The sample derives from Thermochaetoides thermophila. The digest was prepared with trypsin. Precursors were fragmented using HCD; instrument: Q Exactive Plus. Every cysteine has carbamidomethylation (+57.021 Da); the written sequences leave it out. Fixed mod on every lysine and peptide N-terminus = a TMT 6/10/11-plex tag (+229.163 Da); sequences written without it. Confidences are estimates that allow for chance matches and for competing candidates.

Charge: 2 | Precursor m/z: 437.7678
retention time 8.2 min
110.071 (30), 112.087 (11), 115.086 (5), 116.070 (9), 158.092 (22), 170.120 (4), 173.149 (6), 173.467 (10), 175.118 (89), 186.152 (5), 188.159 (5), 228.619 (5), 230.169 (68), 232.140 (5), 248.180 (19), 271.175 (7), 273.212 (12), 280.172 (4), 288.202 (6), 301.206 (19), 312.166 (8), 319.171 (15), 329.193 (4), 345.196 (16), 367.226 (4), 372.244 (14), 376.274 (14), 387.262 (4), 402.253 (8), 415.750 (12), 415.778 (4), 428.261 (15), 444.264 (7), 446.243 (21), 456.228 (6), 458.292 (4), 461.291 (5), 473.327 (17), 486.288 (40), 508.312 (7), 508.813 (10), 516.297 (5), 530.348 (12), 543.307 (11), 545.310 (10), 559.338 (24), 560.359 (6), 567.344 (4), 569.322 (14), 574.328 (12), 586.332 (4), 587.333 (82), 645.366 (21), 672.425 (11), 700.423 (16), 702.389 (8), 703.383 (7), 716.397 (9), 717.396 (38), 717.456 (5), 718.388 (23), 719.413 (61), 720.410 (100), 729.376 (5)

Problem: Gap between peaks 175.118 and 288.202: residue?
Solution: Subtraction gives 113.084, which matches the residue mass of leucine or isoleucine (L/I) (113.084).

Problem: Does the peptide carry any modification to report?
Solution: The answer is no.

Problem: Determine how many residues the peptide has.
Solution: Number of residues: 7.

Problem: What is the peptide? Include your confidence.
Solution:
- AATGGLR [0.95]

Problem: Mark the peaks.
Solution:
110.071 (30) ?, 112.087 (11) imm R-NH3, 115.086 (5) ?, 116.070 (9) ?, 158.092 (22) y1-NH3+, 170.120 (4) ?, 173.149 (6) ?, 173.467 (10) ?, 175.118 (89) y1+, 186.152 (5) ?, 188.159 (5) ?, 228.619 (5) ?, 230.169 (68) cleaved tag, 232.140 (5) ?, 248.180 (19) ?, 271.175 (7) y2-NH3+, 273.212 (12) a1+, 280.172 (4) ?, 288.202 (6) y2+, 301.206 (19) b1+, 312.166 (8) ?, 319.171 (15) ?, 329.193 (4) ?, 345.196 (16) ?, 367.226 (4) ?, 372.244 (14) b2+, 376.274 (14) ?, 387.262 (4) ?, 402.253 (8) ?, 415.750 (12) ?, 415.778 (4) ?, 428.261 (15) ?, 444.264 (7) ?, 446.243 (21) ?, 456.228 (6) ?, 458.292 (4) ?, 461.291 (5) ?, 473.327 (17) ?, 486.288 (40) ?, 508.312 (7) ?, 508.813 (10) ?, 516.297 (5) ?, 530.348 (12) ?, 543.307 (11) ?, 545.310 (10) ?, 559.338 (24) a5+, 560.359 (6) ?, 567.344 (4) ?, 569.322 (14) b5-H2O+, 574.328 (12) y6+, 586.332 (4) ?, 587.333 (82) b5+, 645.366 (21) ?, 672.425 (11) a6+, 700.423 (16) b6+, 702.389 (8) ?, 703.383 (7) ?, 716.397 (9) ?, 717.396 (38) ?, 717.456 (5) ?, 718.388 (23) ?, 719.413 (61) ?, 720.410 (100) ?, 729.376 (5) ?

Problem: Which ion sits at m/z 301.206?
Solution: mz=301.206; ion=b1+; description=the first residue (A), charge 1+

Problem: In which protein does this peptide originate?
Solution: Putative rab guanyl-nucleotide exchange factor (CTHT_0000130, G0RXR6, Chaetomium thermophilum), residues 1059 to 1065.

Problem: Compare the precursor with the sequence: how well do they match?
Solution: Calculation gives m/z 437.7690, hence an error of -2.8 ppm.

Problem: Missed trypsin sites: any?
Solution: It has none.